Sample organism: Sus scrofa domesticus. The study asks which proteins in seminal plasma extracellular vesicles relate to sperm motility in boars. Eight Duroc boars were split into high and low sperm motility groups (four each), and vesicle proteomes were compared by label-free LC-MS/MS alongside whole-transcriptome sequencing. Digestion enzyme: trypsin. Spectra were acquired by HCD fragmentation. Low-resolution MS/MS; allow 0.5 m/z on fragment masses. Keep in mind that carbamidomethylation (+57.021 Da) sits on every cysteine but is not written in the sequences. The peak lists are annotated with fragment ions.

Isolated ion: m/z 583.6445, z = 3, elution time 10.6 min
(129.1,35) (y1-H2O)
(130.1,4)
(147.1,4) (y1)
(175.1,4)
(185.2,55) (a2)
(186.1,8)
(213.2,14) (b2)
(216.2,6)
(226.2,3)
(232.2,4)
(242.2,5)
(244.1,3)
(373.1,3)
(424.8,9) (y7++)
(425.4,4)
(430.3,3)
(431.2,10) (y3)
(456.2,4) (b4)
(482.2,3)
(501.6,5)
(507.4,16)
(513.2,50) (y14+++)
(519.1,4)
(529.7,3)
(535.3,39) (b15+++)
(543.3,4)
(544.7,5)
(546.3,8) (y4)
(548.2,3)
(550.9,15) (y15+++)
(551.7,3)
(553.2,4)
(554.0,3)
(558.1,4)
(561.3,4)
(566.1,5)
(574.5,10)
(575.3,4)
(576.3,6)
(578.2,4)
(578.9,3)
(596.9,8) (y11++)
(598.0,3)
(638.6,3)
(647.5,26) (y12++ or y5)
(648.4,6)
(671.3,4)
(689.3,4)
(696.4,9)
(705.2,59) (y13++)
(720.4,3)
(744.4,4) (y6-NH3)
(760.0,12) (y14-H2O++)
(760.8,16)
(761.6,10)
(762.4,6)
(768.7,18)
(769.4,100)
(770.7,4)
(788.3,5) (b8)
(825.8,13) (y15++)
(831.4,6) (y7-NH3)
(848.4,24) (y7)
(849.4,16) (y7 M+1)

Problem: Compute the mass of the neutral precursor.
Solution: That works out to 1747.912 Da: (m/z − 1.00728) × 3.

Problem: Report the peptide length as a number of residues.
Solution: A total of 16 residues.

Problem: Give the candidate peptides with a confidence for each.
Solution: VIKDTSGSISNTDRQK, high, 99%